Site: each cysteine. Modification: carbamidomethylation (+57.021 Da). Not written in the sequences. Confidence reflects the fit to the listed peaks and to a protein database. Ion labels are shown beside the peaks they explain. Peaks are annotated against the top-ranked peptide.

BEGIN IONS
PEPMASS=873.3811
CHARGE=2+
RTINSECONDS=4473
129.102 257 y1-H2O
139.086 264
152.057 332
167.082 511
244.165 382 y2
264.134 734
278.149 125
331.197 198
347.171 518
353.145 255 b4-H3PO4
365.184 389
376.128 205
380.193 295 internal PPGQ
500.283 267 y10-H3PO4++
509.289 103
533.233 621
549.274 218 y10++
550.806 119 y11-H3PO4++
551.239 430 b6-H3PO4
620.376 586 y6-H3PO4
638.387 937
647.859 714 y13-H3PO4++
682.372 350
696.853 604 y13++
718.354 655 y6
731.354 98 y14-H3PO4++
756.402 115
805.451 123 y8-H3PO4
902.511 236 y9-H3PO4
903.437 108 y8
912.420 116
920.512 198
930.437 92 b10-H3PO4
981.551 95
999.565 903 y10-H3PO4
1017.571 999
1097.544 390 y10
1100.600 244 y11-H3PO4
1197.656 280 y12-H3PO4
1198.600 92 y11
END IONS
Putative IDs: {"GES(ph)PPTPPGQPPIS(ph)PK": "near certain"}
Elemental formula: C71H114N18O29P2
Calculated mass: 1744.7474 Da
Mass error: +0.1 ppm
Intensity explained: 52%
Bond coverage: 6 of 15
Protein's organism: Homo sapiens
Neutral mass: 1744.748 Da
Stretches of unproven order: G1-S3, G9-Q10, P11-S14, P15-K16

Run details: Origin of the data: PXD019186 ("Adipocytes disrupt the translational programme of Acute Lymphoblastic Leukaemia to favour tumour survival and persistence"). Derived from Homo sapiens. The sample: strain: Nalm-6; material: leukaemia cells isolated from co-culture; health: acute lymphoblastic leukaemia; medium: RPMI 1640 with 10% FBS; extract: phosphopeptides (TiO2 enrichment). Digestion: trypsin. Setup: Q Exactive, HCD.